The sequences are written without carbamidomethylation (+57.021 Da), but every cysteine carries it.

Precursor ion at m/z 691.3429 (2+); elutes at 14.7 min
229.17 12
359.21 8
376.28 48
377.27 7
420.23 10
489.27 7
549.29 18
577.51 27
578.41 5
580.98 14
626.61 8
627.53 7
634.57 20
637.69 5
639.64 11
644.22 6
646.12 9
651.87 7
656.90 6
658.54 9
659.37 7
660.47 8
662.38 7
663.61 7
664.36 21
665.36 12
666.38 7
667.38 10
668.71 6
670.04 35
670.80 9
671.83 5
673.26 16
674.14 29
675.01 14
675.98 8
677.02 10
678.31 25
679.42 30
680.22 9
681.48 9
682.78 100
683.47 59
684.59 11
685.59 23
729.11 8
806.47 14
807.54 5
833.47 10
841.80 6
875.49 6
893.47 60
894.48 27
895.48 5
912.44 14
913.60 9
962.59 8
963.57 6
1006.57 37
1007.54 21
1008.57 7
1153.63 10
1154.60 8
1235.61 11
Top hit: NNFISKEECLK
P(correct): 99%
Runners-up: none in contention
Modified residues: only the fixed ones; Formula: C59H96N16O20S; Calculated mass: 1380.6708 Da; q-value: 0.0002; From protein: BPTI/Kunitz inhibitor domain-containing protein (F6VMN7); Location: 74-84; Taxon: Equus caballus
Assigned peaks: 229.17: b2, 359.21: b3-17, 376.28: b3, 377.27: b3 iso1, 420.23: y3, 489.27: b4, 549.29: y4, 577.51: y9^2+, 634.57: y10^2+, 660.47: y5-18, 678.31: y5, 682.78: precursor-18^2+, 806.47: y6, 807.54: y6 iso1, 833.47: b7, 875.49: y7-18, 893.47: y7, 894.48: y7 iso1, 962.59: b8, 1006.57: y8, 1007.54: y8 iso1, 1153.63: y9, 1154.60: y9 iso1, 1235.61: b10

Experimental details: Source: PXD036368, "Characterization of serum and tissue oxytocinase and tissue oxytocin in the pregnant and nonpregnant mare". Organism(s): Equus caballus. Proteins were subjected to digestion with trypsin. Acquisition was done on Orbitrap Fusion. Fragments were measured at unit resolution, so match them within 0.5 m/z.